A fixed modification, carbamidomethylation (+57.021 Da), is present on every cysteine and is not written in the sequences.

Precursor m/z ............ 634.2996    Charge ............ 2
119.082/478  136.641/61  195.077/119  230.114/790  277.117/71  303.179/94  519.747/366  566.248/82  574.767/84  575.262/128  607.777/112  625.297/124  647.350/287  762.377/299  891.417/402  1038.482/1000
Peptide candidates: {"TQFEDSKEGAR": "near certain"}
Bonds covered: 5 of 10; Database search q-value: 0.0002; Neutral mass: 1266.585 Da; Order not fixed by the main ion series: T1-Q2, S6-E8, G9-R11
Peak annotations:
303.179 y3+
647.350 y6+
762.377 y7+
891.417 y8+
1038.482 y9+
519.747 y9++
230.114 b2+
574.767 y10-H2O++
575.262 y10-NH3++
625.297 prec-H2O++
277.117 FE internal

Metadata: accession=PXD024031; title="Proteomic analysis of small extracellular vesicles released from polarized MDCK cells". The origin of the sample is Canis lupus familiaris. Sample conditions: strain: MDCK; material: small extracellular vesicles (100,000 g pellet) from conditioned medium; medium: culture medium without fetal bovine serum. Proteins were cut into peptides with trypsin. Acquisition instrument: Q Exactive.